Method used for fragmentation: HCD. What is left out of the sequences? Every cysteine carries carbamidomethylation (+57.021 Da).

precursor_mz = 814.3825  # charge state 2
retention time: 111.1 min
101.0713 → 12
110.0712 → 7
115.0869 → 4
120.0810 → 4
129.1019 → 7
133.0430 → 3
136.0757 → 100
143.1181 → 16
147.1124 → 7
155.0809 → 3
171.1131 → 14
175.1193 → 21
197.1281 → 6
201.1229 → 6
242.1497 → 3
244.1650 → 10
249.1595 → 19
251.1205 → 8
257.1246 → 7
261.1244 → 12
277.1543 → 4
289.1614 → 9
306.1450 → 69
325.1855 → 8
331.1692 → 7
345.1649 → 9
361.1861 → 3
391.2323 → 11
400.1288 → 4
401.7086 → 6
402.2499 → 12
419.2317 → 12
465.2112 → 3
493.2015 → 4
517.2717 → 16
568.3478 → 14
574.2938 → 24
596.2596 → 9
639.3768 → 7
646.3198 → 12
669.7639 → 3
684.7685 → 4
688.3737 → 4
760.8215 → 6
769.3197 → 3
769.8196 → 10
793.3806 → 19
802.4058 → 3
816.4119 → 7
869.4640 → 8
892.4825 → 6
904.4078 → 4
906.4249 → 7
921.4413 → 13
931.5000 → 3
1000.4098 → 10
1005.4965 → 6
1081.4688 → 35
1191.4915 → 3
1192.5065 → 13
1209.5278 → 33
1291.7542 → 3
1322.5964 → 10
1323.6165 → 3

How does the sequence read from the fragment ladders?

The precursor at m/z 814.3825, charge 2+, has a neutral mass of 1626.750 Da.

y ladder, starting at 19.018 for water plus a proton, read from the C-terminus:
y1 175.1193: +156.1015 = R
y2 289.1614: +114.0421 = N
y3 402.2499: +113.0885 = L/I
y4 517.2717: +115.0218 = D
y5 646.3198: +129.0481 = E
y6 793.3806: +147.0608 = F
y7 921.4413: +128.0607 = Q
y8 1081.4688: +160.0275 = C(+57.02)
y9 1209.5278: +128.0590 = Q
y10 1322.5964: +113.0686 = L/I
From the final y ion to the whole peptide (MH+): 305.16 = a gap of unknown composition

b fragments, read from the N-terminus, starting with one proton (1.007):
b ion 306.1450: +305.1377 = a gap of unknown composition
b ion 419.2317: +113.0867 = L/I

Putting the steps together: [305.1377 Da]LQCQFEDLNR. This is not a full sequence. L = Leu or Ile.

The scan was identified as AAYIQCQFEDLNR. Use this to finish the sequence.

AAY accounts for the 305.1377 gap (calc. 305.138).
The whole peptide comes to 1626.746 Da, against 1626.750 measured.

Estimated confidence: 99%
What each peak is: {"y1 +R": 175.1193, "y2 +N": 289.1614, "y3 +L": 402.2499, "y4 +D": 517.2717, "y5 +E": 646.3198, "y6 +F": 793.3806, "y7 +Q": 921.4413, "y8 +C": 1081.4688, "y9 +Q": 1209.5278, "y10 +I": 1322.5964, "b3 +AAY": 306.1450, "b4 +I": 419.2317, "y7-17": 904.4078, "y9-17": 1192.5065, "y9-18^2+": 596.2596, "a2": 115.0869, "a4": 391.2323, "int. IQ": 242.1497, "int. YI-28": 249.1595, "int. YI": 277.1543, "imm(Q)": 101.0713, "imm(F)": 120.0810, "imm(C(cam))": 133.0430, "imm(Y)": 136.0757}